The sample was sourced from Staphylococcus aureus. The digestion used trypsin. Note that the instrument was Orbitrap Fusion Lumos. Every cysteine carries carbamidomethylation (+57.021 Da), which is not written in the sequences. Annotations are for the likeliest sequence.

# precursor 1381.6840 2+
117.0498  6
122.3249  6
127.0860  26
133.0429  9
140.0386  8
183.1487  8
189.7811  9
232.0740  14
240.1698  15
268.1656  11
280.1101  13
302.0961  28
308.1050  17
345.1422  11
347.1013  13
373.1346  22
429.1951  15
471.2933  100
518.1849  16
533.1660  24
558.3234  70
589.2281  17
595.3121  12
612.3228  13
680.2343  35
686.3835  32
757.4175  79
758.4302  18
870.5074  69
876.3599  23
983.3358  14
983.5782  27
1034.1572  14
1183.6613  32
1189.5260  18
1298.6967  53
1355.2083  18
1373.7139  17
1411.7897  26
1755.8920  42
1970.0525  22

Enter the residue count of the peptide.
25 residues long.

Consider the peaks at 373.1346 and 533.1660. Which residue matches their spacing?
Delta = 160.0314; match: cysteine (C) with carbamidomethylation (residue mass 160.0306).

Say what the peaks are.
471.2933 → y4
558.3234 → y5 +S
686.3835 → y6 +Q
757.4175 → y7 +A
870.5074 → y8 +L
983.5782 → y9 +I
1183.6613 → y11 +AE
1298.6967 → y12 +D
1411.7897 → y13 +I
1755.8920 → y16 +SEQ
1970.0525 → y18 +TL
302.0961 → b3 +DAD
373.1346 → b4 +A
533.1660 → b5 +C
680.2343 → b6 +F
876.3599 → b8-18
345.1422 → a4
232.0740 → int(AC)
280.1101 → int(CF-28)
308.1050 → int(CF)
347.1013 → int(DAC)
429.1951 → int(IDAE)
133.0429 → immonium C(cam)

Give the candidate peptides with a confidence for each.
DADACFITLSEQIDAEILAQSPNLK
Match confidence: 99%

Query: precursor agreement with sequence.
m/z (calc) = 1381.6813; error = +2.0 ppm.

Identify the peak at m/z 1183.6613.
m/z 1183.6613 is identified as y11, representing the last 11 residues (AEILAQSPNLK), charge 1+.